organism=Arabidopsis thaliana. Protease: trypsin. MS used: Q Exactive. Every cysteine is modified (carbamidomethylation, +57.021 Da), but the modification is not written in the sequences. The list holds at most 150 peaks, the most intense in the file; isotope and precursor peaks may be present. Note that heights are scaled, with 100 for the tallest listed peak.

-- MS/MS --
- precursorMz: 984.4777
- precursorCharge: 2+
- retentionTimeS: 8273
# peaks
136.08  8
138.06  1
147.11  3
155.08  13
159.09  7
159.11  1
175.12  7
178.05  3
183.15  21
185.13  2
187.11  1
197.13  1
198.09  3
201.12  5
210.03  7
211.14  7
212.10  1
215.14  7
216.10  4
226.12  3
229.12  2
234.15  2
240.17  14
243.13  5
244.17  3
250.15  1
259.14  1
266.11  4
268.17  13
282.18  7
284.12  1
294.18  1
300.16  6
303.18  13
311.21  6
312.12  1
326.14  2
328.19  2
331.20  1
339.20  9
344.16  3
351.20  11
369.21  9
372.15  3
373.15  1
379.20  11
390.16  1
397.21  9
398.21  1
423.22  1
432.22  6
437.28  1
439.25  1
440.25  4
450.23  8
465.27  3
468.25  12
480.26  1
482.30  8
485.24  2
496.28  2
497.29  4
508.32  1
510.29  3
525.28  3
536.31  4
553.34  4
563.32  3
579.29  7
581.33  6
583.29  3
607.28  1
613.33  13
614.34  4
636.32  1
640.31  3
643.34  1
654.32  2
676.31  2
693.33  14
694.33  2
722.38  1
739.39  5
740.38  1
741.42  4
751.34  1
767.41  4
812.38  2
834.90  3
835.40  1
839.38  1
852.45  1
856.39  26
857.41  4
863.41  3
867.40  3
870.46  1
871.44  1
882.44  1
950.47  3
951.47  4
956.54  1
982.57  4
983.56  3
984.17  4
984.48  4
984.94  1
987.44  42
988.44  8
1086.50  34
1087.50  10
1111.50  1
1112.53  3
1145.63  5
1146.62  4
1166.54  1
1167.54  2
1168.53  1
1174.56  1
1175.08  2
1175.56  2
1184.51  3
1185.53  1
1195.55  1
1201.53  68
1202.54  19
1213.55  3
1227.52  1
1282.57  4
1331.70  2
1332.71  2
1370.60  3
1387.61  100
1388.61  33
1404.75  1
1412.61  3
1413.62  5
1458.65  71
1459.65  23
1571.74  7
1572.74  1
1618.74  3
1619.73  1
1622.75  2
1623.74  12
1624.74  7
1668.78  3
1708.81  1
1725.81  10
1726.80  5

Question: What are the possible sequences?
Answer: LEGPIAWDVMYNFEQR
Estimated probability: 90%
Other candidates: nothing close

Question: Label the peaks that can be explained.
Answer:
136.08	Imm-Y
155.08	int GP
159.09	Imm-W
175.12	y1
183.15	int PI-CO
185.13	int IA
211.14	int PI
215.14	a2
243.13	b2
266.11	int EGP-H2O
268.17	int GPI
282.18	int PIA
284.12	int EGP
300.16	b3
303.18	y2
339.20	int GPIA
369.21	a4
373.15	int AWD
379.20	b4-H2O
397.21	b4
398.21	b4 isotope
432.22	y3
482.30	a5
510.29	b5
553.34	a6
563.32	b6-H2O
579.29	y4
581.33	b6
583.29	int PIAWD
676.31	y5-NH3
693.33	y5
694.33	y5 isotope
767.41	b7
834.90	y13++
835.40	y13++ isotope
856.39	y6
863.41	y14++
882.44	b8
987.44	y7
988.44	y7 isotope
1086.50	y8
1087.50	y8 isotope
1184.51	y9-NH3
1201.53	y9
1202.54	y9 isotope
1387.61	y10
1388.61	y10 isotope
1458.65	y11
1459.65	y11 isotope
1571.74	y12
1572.74	y12 isotope
1668.78	y13
1725.81	y14

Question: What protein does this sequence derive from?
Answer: Phospholipase D alpha 1 (PLDALPHA1, Q38882), residues 412 to 427 (shared; other genes: 2).

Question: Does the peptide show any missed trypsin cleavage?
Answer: None.

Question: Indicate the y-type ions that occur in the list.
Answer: y1, y2, y3, y4, y5, y6, y7, y8, y9, y10, y11, y12, y13 and y14.